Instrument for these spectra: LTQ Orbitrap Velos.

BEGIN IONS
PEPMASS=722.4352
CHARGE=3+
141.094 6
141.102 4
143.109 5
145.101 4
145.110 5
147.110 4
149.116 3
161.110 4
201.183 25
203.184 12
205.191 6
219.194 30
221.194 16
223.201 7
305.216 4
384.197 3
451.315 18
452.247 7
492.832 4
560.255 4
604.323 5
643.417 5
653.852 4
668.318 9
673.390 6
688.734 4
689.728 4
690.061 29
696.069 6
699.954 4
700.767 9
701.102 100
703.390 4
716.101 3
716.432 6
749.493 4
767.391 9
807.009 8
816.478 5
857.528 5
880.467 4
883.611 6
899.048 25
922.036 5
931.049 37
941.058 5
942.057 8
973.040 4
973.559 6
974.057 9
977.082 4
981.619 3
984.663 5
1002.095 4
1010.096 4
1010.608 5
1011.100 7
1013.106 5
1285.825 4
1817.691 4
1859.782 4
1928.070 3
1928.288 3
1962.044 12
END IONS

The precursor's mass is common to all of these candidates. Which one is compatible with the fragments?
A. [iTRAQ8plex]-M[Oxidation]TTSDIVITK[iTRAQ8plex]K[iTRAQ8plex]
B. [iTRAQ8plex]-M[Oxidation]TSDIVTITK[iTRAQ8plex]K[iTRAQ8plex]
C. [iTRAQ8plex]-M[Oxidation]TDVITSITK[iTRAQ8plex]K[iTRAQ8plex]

Choice C, [iTRAQ8plex]-M[Oxidation]TDVITSITK[iTRAQ8plex]K[iTRAQ8plex]. A count of matched b and y ions gives 7 for A, 7 for B and 14 for C.

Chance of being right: 99%
Fragment matches: y1 = 451.315, y2 = 883.611, y3 = 984.663, y3^2+ = 492.832, y6 = 1285.825, y6^2+ = 643.417, y7^2+ = 699.954, y8^2+ = 749.493, y9^2+ = 807.009, y10^2+ = 857.528, b1 = 452.247, b3 = 668.318, b4 = 767.391, b5 = 880.467, b3-CH4SO = 604.323, b4-CH4SO = 703.390, b5-CH4SO = 816.478, p-CH4SO^3+ = 701.102, p-H2O^3+ = 716.432, whole tag = 305.216